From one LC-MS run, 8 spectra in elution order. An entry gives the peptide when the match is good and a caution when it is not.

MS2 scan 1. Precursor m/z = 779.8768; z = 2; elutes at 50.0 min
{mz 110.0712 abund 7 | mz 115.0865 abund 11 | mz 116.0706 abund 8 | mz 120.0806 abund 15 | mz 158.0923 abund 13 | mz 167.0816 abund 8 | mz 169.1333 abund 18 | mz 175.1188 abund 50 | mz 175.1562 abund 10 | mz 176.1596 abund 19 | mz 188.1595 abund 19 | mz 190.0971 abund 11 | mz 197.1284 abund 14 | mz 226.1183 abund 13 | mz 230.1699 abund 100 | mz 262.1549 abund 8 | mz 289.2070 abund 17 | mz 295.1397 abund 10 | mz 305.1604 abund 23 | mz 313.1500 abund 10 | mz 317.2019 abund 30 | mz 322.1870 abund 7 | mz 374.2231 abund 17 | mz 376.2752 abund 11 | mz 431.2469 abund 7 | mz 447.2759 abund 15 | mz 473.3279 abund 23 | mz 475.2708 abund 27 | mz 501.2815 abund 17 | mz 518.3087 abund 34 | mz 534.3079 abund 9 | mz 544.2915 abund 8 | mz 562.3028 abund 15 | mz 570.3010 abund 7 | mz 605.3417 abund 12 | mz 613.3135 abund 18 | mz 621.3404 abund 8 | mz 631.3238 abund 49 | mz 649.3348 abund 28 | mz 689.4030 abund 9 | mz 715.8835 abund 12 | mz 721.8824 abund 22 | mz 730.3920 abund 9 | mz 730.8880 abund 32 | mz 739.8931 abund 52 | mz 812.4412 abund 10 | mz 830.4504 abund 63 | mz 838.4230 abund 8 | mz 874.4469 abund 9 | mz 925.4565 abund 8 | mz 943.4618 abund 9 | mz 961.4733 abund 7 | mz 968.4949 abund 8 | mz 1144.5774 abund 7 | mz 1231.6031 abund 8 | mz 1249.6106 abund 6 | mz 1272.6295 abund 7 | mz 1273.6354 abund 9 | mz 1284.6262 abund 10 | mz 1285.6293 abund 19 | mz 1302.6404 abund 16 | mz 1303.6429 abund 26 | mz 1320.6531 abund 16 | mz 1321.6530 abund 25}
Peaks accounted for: 175.1188 [y1]; 322.1870 [y2]; 518.3087 [y4]; 605.3417 [y5]; 830.4504 [y7]; 317.2019 [b1]; 374.2231 [b2]; 475.2708 [b3]; 562.3028 [b4]; 158.0923 [y1-NH3]; 305.1604 [y2-NH3]; 501.2815 [y4-NH3]; 812.4412 [y7-H2O]; 1144.5774 [y11-H3PO4]; 544.2915 [b4-H2O]; 631.3238 [b5-H3PO4]; 943.4618 [b8-H3PO4]; 289.2070 [a1]; 447.2759 [a3]; 534.3079 [a4]; 730.8880 [p-H3PO4 2+]; 169.1333 [int PV-CO]; 197.1284 [int PV]; 226.1183 [int PQ]; 295.1397 [int PQS-H2O]; 313.1500 [int PQS]; 120.0806 [imm(F)]; 230.1699 [whole tag]
Call: [TMT6plex]-SGTSS[Phospho]PQSPVFR (65%); alternatively [TMT6plex]-SGTSSPQS[Phospho]PVFR (30%)
The doubt is over which residue is modified.

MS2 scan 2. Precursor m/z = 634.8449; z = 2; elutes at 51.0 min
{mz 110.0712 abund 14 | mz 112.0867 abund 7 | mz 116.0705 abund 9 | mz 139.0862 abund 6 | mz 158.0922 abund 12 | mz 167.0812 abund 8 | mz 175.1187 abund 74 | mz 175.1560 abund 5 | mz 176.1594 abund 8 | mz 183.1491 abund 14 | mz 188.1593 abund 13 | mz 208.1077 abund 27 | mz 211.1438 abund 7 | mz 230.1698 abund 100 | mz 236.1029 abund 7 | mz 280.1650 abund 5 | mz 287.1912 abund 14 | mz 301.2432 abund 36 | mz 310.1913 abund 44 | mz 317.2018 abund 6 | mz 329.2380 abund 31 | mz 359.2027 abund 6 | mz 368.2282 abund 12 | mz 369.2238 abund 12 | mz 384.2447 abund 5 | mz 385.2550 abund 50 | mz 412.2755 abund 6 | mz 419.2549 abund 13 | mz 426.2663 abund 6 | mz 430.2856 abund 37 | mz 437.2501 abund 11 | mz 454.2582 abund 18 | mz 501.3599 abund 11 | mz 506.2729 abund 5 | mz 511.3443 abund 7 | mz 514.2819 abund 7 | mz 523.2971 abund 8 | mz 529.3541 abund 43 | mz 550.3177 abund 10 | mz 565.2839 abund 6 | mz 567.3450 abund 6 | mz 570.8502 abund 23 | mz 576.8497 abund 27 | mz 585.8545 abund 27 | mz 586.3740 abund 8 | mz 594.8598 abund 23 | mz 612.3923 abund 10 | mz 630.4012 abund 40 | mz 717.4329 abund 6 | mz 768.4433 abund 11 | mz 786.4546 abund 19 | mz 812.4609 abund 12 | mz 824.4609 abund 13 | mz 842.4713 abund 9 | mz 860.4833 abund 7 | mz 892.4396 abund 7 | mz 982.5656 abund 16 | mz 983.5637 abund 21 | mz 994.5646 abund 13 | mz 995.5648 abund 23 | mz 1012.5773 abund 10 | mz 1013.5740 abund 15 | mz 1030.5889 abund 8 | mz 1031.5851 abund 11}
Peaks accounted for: 175.1187 [y1]; 385.2550 [y3]; 329.2380 [b1]; 430.2856 [b2]; 529.3541 [b3]; 630.4012 [b4]; 717.4329 [b5]; 158.0922 [y1-NH3]; 368.2282 [y3-NH3]; 842.4713 [y8-H3PO4]; 412.2755 [b2-H2O]; 511.3443 [b3-H2O]; 612.3923 [b4-H2O]; 786.4546 [b6-H3PO4]; 301.2432 [a1]; 501.3599 [a3]; 585.8545 [p-H3PO4 2+]; 112.0867 [imm(R-NH3)]; 230.1698 [whole tag]
Call: [TMT6plex]-VTVTSS[Phospho]PIR (98%)
Modified residues: a TMT 6/10/11-plex tag on the N-terminus and phosphorylation on S6 | Residues the ladder does not order: P7-I8

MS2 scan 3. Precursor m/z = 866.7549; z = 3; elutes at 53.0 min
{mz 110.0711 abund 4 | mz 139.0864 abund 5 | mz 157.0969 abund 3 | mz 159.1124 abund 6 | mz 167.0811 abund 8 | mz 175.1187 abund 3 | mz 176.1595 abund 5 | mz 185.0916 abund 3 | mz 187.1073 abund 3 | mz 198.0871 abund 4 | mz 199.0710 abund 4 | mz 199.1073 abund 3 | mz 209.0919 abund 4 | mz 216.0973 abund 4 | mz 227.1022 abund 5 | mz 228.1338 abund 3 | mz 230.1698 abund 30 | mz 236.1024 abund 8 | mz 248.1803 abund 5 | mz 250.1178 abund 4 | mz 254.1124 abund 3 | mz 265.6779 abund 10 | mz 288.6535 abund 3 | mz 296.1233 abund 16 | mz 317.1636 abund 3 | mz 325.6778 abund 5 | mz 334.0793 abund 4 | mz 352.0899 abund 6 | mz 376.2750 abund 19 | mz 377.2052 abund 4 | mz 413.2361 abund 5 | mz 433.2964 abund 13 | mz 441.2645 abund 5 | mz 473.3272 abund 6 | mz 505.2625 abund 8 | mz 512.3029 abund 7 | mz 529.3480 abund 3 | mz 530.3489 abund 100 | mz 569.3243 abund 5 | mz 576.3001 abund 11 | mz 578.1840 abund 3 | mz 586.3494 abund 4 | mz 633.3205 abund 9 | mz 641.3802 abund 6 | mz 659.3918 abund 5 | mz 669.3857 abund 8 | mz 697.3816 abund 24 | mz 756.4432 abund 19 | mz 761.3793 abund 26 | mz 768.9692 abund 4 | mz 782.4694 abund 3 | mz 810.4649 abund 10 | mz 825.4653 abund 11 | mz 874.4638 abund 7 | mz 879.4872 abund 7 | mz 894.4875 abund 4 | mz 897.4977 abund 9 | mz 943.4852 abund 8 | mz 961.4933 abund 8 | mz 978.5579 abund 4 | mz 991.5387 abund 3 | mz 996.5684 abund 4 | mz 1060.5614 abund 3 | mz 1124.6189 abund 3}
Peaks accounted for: 376.2750 [y1]; 433.2964 [y2]; 530.3489 [y3]; 265.6779 [y3 2+]; 659.3918 [y4]; 756.4432 [y5]; 377.2052 [b1]; 505.2625 [b2]; 576.3001 [b3]; 633.3205 [b4]; 761.3793 [b5]; 874.4638 [b6]; 961.4933 [b7]; 1060.5614 [b8]; 641.3802 [y4-H2O]; 825.4653 [y6-H3PO4]; 413.2361 [y6-H3PO4 2+]; 441.2645 [b2-CH4SO]; 512.3029 [b3-CH4SO]; 569.3243 [b4-CH4SO]; 697.3816 [b5-CH4SO]; 810.4649 [b6-CH4SO]; 897.4977 [b7-CH4SO]; 943.4852 [b7-H2O]; 996.5684 [b8-CH4SO]; 1124.6189 [b9-CH4SO]; 157.0969 [int PS-CO]; 159.1124 [int SV-CO]; 167.0811 [int PS-H2O]; 185.0916 [int PS]; 187.1073 [int SV]; 198.0871 [int QS-H2O]; 199.1073 [int EP-CO]; 209.0919 [int EP-H2O]; 216.0973 [int QS]; 227.1022 [int EP]; 228.1338 [int VQ]; 334.0793 [int PSS[Phospho]-H2O]; 352.0899 [int PSS[Phospho]]; 578.1840 [int PSS[Phospho]PE]; 230.1698 [whole tag]
Call: [TMT6plex]-M[Oxidation]QAGQISVQSSEPSS[Phospho]PEPGK[TMT6plex] (95%)
Modified residues: a TMT 6/10/11-plex tag on the N-terminus, oxidation on M1, phosphorylation on S15 and a TMT 6/10/11-plex tag on K20 | Residues the ladder does not order: Q9-S15

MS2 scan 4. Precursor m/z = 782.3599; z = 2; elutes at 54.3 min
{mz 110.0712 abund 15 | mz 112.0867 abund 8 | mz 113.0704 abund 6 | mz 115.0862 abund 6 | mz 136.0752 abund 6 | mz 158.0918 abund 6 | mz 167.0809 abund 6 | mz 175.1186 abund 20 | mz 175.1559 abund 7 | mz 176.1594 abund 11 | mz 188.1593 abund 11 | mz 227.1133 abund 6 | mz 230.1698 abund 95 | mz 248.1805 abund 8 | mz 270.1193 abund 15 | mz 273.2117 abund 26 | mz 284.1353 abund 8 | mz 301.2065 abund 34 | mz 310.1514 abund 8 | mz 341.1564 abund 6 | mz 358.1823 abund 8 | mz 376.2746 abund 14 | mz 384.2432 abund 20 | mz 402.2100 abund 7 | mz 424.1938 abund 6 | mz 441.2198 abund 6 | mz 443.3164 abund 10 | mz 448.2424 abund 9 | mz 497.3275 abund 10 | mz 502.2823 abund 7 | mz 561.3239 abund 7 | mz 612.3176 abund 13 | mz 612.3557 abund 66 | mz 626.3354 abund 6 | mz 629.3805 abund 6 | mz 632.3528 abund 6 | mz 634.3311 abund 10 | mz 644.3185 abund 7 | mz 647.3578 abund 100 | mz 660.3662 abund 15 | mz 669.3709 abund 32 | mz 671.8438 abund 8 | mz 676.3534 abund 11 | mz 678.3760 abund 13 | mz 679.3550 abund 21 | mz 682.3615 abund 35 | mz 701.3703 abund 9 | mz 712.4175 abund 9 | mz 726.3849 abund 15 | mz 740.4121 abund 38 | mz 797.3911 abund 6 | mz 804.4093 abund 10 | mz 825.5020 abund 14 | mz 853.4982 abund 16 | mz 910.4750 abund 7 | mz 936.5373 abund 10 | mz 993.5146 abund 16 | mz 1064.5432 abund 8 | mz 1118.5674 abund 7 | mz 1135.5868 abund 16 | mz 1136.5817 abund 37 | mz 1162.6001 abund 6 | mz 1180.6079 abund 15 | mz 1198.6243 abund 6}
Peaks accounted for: 175.1186 [y1]; 301.2065 [b1]; 448.2424 [b2]; 561.3239 [b3]; 676.3534 [b4]; 804.4093 [b5]; 158.0918 [y1-NH3]; 402.2100 [y4-H3PO4]; 384.2432 [b2-CH4SO]; 497.3275 [b3-CH4SO]; 612.3557 [b4-CH4SO]; 740.4121 [b5-CH4SO]; 853.4982 [b6-CH4SO]; 273.2117 [a1]; 112.0867 [imm(R-NH3)]; 230.1698 [whole tag]
Call: [TMT6plex]-AM[Oxidation]LDQLM[Oxidation]GTS[Phospho]R (60%); alternatively [TMT6plex]-AM[Oxidation]LDQLM[Oxidation]GT[Phospho]SR (30%)
The doubt is over which residue is modified.

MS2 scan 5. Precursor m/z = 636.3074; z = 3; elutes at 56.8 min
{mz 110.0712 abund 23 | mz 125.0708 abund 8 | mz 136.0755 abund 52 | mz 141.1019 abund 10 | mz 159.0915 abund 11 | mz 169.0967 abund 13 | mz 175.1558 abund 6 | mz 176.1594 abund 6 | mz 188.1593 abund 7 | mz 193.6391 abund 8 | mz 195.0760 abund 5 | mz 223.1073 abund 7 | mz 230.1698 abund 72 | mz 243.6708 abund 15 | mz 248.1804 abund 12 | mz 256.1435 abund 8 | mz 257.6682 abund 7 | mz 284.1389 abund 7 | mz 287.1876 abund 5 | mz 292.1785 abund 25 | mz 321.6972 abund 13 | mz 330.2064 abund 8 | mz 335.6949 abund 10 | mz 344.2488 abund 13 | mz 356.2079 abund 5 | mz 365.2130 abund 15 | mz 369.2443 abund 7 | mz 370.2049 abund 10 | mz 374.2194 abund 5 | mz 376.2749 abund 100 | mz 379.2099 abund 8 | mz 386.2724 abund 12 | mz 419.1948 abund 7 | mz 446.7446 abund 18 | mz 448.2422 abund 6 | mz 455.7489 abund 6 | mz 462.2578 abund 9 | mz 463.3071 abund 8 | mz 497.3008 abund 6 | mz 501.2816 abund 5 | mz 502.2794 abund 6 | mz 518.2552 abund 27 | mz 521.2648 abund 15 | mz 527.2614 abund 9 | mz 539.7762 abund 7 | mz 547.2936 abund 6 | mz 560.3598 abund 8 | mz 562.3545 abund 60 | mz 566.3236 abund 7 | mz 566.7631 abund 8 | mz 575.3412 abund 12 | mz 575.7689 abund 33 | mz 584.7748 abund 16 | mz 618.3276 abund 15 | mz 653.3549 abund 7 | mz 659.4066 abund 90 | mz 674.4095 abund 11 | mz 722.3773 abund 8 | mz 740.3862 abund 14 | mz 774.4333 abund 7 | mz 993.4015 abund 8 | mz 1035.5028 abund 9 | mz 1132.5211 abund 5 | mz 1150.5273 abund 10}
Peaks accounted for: 376.2749 [y1]; 562.3545 [y2]; 659.4066 [y3]; 330.2064 [y3 2+]; 774.4333 [y4]; 386.2724 [b1]; 193.6391 [b1 2+]; 257.6682 [b2 2+]; 321.6972 [y3-NH3 2+]; 497.3008 [b2-NH3]; 292.1785 [b3-H3PO4 2+]; 335.6949 [b4-H3PO4 2+]; 379.2099 [b5-H3PO4 2+]; 419.1948 [b5-H2O 2+]; 1035.5028 [b7-H3PO4]; 518.2552 [b7-H3PO4 2+]; 1150.5273 [b8-H3PO4]; 575.7689 [b8-H3PO4 2+]; 256.1435 [int PW-CO]; 284.1389 [int PW]; 136.0755 [imm(Y)]; 159.0915 [imm(W)]; 230.1698 [whole tag]
Call: [TMT6plex]-RQS[Phospho]SSYDDPWK[TMT6plex] (90%); alternatively [TMT6plex]-RQSS[Phospho]SYDDPWK[TMT6plex] (5%)
The doubt is over which residue is modified.
Modified residues: a TMT 6/10/11-plex tag on the N-terminus, phosphorylation on S3 and a TMT 6/10/11-plex tag on K11 | Residues the ladder does not order: S3-D7

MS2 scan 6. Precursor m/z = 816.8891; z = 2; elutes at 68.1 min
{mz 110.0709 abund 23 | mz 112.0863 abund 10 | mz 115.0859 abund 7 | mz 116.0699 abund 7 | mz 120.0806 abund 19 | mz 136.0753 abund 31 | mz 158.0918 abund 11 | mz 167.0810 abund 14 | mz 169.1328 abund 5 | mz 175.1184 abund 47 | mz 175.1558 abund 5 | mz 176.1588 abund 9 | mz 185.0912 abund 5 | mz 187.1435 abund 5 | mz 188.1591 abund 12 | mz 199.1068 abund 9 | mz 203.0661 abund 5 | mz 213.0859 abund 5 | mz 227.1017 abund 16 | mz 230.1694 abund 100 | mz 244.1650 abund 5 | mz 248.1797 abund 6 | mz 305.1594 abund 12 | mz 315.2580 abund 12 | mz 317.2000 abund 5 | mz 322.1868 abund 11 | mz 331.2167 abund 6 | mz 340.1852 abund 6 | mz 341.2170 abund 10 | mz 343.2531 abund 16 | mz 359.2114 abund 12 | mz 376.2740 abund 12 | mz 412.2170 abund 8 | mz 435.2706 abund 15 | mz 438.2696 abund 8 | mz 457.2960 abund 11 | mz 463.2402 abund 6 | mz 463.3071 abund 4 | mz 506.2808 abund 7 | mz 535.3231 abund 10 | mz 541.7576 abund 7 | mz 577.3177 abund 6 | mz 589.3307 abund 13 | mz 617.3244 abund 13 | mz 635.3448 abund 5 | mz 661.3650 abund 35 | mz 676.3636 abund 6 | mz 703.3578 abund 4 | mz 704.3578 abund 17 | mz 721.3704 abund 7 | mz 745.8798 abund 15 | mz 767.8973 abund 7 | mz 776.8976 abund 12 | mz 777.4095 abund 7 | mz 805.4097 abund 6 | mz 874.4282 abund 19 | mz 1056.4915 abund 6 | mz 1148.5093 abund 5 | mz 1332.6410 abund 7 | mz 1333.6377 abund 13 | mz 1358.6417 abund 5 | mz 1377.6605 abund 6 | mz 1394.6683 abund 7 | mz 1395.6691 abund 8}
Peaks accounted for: 175.1184 [y1]; 322.1868 [y2]; 435.2706 [y3]; 661.3650 [y5]; 343.2531 [b1]; 457.2960 [b2]; 617.3244 [b3]; 704.3578 [b4]; 805.4097 [b5]; 158.0918 [y1-NH3]; 305.1594 [y2-NH3]; 874.4282 [b6-H3PO4]; 315.2580 [a1]; 589.3307 [a3]; 676.3636 [a4]; 777.4095 [a5]; 767.8973 [p-H3PO4 2+]; 340.1852 [int PEI]; 112.0863 [imm(R-NH3)]; 120.0806 [imm(F)]; 230.1694 [whole tag]
Call: [TMT6plex]-LNC[Carbamidomethyl]STS[Phospho]PEIFR (98%)
Modified residues: a TMT 6/10/11-plex tag on the N-terminus, carbamidomethylation on C3 and phosphorylation on S6 | Residues the ladder does not order: P7-E8

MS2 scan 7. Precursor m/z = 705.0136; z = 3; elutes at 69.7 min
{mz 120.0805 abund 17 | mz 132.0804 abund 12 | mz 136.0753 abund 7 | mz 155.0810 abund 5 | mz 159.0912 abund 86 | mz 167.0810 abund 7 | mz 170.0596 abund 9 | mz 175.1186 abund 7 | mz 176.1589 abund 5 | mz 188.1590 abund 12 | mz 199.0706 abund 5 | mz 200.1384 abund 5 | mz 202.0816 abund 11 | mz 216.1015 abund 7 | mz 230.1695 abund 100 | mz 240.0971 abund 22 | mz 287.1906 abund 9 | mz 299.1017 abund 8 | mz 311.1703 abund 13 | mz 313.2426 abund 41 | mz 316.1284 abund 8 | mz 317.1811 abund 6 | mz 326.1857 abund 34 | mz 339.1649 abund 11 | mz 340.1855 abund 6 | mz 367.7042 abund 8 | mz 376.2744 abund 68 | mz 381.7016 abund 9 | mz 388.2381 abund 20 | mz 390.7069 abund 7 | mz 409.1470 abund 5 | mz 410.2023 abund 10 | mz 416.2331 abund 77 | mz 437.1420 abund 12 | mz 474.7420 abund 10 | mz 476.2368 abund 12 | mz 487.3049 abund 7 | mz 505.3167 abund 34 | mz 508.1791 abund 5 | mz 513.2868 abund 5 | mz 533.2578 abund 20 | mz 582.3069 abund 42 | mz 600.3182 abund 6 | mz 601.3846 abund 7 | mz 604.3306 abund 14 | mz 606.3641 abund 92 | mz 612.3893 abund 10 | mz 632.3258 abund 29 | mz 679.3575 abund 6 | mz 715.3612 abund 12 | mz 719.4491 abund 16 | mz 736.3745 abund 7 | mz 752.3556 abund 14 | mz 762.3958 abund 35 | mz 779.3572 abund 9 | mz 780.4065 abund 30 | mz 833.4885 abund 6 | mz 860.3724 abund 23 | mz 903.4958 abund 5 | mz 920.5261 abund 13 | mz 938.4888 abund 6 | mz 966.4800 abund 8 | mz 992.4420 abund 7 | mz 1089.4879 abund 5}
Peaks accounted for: 376.2744 [y1]; 505.3167 [y2]; 606.3641 [y3]; 719.4491 [y4]; 833.4885 [y5]; 920.5261 [y6]; 287.1906 [b1]; 416.2331 [b2]; 513.2868 [b3]; 487.3049 [y2-H2O]; 903.4958 [y6-NH3]; 582.3069 [b4-H3PO4]; 679.3575 [b5-H3PO4]; 780.4065 [b6-H3PO4]; 860.3724 [b6-H2O]; 966.4800 [b7-H3PO4]; 388.2381 [a2]; 202.0816 [int SN]; 316.1284 [int WE]; 159.0912 [imm(W)]; 230.1695 [whole tag]
Call: [TMT6plex]-GEPS[Phospho]PTWESNITEK[TMT6plex] (95%)
Modified residues: a TMT 6/10/11-plex tag on the N-terminus, phosphorylation on S4 and a TMT 6/10/11-plex tag on K14 | Residues the ladder does not order: S4-E8

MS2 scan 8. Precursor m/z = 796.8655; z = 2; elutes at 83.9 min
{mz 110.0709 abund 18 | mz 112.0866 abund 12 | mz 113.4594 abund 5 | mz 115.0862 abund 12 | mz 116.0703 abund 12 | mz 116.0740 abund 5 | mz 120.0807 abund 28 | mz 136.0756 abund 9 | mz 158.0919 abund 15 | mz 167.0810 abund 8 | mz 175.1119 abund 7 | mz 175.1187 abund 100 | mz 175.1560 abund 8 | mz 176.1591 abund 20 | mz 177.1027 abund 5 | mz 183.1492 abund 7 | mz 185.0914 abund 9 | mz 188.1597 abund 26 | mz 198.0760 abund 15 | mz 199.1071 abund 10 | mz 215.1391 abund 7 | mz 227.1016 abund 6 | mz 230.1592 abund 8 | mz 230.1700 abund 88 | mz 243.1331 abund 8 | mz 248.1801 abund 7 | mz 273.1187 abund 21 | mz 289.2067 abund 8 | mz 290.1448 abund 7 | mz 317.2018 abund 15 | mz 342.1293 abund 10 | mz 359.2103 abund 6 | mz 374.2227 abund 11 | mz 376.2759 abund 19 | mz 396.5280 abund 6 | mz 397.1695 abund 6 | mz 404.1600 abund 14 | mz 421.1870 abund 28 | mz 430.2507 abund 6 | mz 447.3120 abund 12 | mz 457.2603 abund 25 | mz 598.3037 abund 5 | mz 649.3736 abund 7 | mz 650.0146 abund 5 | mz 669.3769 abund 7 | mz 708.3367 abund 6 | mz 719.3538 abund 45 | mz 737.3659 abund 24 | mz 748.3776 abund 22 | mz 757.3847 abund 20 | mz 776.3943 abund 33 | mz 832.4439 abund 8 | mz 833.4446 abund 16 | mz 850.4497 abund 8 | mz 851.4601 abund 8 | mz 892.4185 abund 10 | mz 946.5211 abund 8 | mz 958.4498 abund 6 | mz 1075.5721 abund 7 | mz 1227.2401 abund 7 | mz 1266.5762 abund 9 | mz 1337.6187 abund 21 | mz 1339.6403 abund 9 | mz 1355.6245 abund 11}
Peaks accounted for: 175.1187 [y1]; 290.1448 [y2]; 421.1870 [y3]; 776.3943 [y6]; 317.2018 [b1]; 374.2227 [b2]; 158.0919 [y1-NH3]; 273.1187 [y2-NH3]; 404.1600 [y3-NH3]; 457.2603 [b3-H3PO4]; 719.3538 [b5-H3PO4]; 832.4439 [b6-H3PO4]; 289.2067 [a1]; 112.0866 [imm(R-NH3)]; 120.0807 [imm(F)]; 230.1700 [whole tag]
Call: [TMT6plex]-SGT[Phospho]FDLLEMDR (99%)
Modified residues: a TMT 6/10/11-plex tag on the N-terminus and phosphorylation on T3 | Residues the ladder does not order: T3-D5, L6-E8

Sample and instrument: The analysed material came from Homo sapiens. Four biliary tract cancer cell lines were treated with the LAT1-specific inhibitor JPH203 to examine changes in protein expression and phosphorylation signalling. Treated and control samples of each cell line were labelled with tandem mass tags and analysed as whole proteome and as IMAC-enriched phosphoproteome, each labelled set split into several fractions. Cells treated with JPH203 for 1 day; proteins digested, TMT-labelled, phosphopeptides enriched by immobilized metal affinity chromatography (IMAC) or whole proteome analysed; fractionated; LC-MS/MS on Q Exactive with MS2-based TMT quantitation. Conditions of this sample: strain: KKU-100; material: biliary tract cancer cells; extract: IMAC phosphopeptide enrichment. Protein cleavage by trypsin. Data were collected on Q Exactive.